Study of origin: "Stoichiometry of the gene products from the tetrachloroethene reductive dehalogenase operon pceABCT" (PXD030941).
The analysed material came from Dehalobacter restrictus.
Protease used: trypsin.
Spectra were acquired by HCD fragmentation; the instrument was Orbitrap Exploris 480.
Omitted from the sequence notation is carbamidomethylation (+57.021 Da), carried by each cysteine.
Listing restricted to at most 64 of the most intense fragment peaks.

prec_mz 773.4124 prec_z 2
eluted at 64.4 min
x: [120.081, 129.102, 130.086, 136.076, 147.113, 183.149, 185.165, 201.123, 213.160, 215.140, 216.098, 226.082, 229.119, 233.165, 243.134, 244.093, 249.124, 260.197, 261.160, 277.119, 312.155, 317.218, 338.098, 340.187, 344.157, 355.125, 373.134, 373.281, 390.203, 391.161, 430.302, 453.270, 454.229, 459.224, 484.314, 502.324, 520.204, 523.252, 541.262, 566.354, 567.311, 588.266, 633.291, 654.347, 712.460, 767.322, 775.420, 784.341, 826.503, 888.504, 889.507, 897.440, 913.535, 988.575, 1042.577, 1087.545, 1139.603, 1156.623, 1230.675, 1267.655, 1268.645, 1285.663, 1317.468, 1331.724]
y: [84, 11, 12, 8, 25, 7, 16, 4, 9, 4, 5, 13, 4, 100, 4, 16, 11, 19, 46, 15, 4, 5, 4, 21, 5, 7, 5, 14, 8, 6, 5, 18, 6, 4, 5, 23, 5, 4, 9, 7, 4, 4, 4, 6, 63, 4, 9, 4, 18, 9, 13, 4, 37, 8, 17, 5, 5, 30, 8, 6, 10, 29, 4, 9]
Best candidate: LFENESNPIEIIK - 99%
PTMs: none
Molecular formula: C70H112N16O23
Calculated mass: 1544.8086 Da
Precursor mass error: +1.0 ppm
Bond coverage: 10 of 12
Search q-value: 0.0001
Measured neutral mass: 1544.810 Da
Marked peaks: 147.113 = y1; 260.197 = y2; 373.281 = y3; 502.324 = y4; 712.460 = y6; 826.503 = y7; 913.535 = y8; 1042.577 = y9; 1156.623 = y10; 1285.663 = y11; 261.160 = b2; 390.203 = b3; 633.291 = b5; 129.102 = y1-H2O; 130.086 = y1-NH3; 484.314 = y4-H2O; 1139.603 = y10-NH3; 1267.655 = y11-H2O; 1268.645 = y11-NH3; 233.165 = a2; 215.140 = int IE-CO; 216.098 = int EN-CO; 226.082 = int EN-H2O; 243.134 = int IE; 244.093 = int EN; 249.124 = int FE-CO; 277.119 = int FE; 340.187 = int PIE; 355.125 = int ENE-H2O; 373.134 = int ENE; 391.161 = int FEN; 453.270 = int PIEI; 454.229 = int NPIE; 520.204 = int FENE; 566.354 = int PIEII; 120.081 = Imm-F